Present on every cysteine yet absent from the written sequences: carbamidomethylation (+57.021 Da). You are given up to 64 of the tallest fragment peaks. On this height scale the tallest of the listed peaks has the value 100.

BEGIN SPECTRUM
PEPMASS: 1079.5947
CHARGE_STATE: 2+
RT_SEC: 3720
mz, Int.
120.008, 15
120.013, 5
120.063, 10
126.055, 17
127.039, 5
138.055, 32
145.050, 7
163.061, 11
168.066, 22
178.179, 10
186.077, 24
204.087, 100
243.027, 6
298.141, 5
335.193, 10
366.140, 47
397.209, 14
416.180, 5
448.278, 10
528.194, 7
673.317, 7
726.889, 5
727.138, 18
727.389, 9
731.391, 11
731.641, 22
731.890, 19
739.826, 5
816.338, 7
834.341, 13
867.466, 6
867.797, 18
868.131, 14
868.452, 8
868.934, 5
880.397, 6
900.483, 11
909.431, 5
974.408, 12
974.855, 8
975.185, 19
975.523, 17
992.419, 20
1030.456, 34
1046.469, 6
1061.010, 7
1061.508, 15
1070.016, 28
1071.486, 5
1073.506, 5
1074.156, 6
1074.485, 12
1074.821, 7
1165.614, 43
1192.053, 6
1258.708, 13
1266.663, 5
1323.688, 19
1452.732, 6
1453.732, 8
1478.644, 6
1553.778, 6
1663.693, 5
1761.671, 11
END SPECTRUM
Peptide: no reliable match
Precursor neutral mass: 2157.175 Da

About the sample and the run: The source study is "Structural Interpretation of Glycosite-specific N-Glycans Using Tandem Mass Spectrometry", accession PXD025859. For digestion, trypsin was used. Setup: Orbitrap Fusion Lumos, HCD.